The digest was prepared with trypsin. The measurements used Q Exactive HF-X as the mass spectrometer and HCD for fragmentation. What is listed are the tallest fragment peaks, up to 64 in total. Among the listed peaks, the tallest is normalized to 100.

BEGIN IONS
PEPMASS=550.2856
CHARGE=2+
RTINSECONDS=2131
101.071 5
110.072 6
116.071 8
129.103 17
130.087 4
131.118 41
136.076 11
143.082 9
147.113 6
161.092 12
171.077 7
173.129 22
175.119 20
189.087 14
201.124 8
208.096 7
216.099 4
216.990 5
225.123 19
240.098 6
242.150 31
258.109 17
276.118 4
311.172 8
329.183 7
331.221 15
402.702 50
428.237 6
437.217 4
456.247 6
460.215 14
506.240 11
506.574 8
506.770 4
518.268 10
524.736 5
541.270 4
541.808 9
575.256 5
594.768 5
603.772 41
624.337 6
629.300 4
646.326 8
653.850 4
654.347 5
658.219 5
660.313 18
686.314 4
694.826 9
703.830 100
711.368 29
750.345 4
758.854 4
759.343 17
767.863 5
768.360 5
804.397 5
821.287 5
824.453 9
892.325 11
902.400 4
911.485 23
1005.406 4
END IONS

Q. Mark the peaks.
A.
y(1)	147.113
y(5)	624.337
y(6)	711.368
y(7)	824.453
y(8)	911.485
y(8)^2+	456.247
y(9)^2+	506.770
b(2)	189.087
b(3)	276.118
y(1)-H2O	129.103
y(1)-NH3	130.087
b(2)-H2O	171.077
b(3)-H2O	258.109
a(2)	161.092

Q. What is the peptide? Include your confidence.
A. STSISSFKDK [99%]

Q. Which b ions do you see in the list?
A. b2 and b3.